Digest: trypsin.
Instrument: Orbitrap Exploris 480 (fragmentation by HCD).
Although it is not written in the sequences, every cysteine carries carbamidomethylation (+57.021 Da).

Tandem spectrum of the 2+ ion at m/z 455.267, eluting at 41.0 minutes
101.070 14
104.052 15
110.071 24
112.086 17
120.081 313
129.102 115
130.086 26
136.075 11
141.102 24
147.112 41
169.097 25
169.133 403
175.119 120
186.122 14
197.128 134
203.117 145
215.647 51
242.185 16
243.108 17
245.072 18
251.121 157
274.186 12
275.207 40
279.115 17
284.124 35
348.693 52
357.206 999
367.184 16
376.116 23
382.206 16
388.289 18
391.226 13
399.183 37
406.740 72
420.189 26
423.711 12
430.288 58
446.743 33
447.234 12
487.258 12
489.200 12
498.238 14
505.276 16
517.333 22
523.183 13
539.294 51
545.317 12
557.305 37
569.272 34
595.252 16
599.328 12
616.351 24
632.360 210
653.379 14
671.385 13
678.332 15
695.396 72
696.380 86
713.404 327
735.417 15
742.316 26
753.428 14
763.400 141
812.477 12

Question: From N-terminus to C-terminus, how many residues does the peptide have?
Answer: Its length is 8 residues.

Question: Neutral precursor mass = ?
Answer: The calculation (m/z − 1.00728) × 2 returns 908.519 Da.

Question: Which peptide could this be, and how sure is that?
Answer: {"PVPADVRR": "confident"}

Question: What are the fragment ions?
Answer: y1 175.119 | y3 430.288 | y4 545.317 | y5 616.351 | y6 713.404 | y6++ 357.206 | y7 812.477 | y7++ 406.740 | b2 197.128 | b7 735.417 | y5-NH3 599.328 | y6-H2O 695.396 | y6-NH3 696.380 | y6-NH3++ 348.693 | a2 169.133 | int. PA-CO 141.102 | int. PA 169.097 | int. PAD 284.124 | int. PADVR 539.294 | Imm-R-NH3 112.086

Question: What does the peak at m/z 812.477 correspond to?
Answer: Peak at m/z 812.477, assigned y7: the last 7 residues (VPADVRR), charge 1+.

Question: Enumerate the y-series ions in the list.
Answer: y1, y3, y4, y5, y6 and y7.

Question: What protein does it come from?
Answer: Pyruvate carboxylase subunit B (BT_1196, Q8A8H1, Bacteroides thetaiotaomicron), residues 94 to 101 (shared; other genes: 6).